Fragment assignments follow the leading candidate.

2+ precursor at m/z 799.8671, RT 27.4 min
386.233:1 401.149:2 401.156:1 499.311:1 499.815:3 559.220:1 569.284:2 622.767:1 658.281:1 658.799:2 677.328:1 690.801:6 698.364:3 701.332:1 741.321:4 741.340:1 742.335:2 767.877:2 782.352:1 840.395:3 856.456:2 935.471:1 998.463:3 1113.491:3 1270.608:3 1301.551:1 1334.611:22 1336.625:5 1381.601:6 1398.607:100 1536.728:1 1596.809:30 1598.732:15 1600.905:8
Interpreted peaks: 569.284 y4; 741.321 y6 +GD; 840.395 y7 +V; 998.463 y9 +GT; 1113.491 y10 +D; 622.767 y11++ +M; 1301.551 y12 +G; 1398.607 y13 +P; 658.281 b7; 677.328 y6-CH4SO; 1334.611 y13-CH4SO; 690.801 y13-H2O++; 401.149 int. PGMD; 559.220 int. PGMDGT
Suggested sequence: SIPGMDGTVGDM[Oxidation]M[Oxidation]KK
Confidence: 99%
Elemental formula: C64H111N17O24S3
Share of listed intensity explained: 63%
Backbone bonds with an ion: 9 of 14
Neutral mass: 1597.720 Da
Order taken from the database: S1-I2, G10-D11, M12-K15

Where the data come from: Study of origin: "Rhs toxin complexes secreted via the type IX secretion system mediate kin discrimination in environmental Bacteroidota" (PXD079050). The origin of the sample is Chryseobacterium nematophagum. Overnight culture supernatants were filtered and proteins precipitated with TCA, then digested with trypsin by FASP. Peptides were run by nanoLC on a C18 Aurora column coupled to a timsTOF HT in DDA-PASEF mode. Recorded for this sample: material: culture supernatant (secreted proteins); genotype: wild type; time: overnight culture; extract: TCA precipitation. Digestion of the proteins employed trypsin. Instrument | timsTOF HT.